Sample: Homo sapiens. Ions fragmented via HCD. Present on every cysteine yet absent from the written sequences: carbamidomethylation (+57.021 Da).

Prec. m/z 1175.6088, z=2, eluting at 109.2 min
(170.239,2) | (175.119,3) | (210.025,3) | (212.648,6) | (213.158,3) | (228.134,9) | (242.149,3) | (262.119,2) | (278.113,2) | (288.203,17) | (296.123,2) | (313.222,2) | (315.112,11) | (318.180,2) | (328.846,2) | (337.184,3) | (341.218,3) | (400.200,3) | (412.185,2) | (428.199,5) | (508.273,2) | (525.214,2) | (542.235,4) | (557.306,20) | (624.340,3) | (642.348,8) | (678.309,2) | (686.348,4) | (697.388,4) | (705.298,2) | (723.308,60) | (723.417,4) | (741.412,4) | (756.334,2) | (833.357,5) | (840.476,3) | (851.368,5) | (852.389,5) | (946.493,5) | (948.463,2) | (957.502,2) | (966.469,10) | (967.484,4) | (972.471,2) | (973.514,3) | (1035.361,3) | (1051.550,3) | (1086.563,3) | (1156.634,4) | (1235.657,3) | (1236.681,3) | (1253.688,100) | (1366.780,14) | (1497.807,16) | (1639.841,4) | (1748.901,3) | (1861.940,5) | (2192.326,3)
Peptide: GGLIFN[Deamidated]SYMLPPLFLEPGDLR
Confidence in the match: 80%
Other candidates: GGLIFNSYMLPPLFLEPGDLR at M+1 20%
Ions assigned, taking the likeliest candidate: y1 (175.119), b3 (228.134), y2 (288.203), a4 (313.222), b4 (341.218), y5 (557.306), y6 (686.348), internal PPLFLE (697.388), y8 (946.493), y10 (1156.634), y11 (1253.688), y12 (1366.780), y13 (1497.807)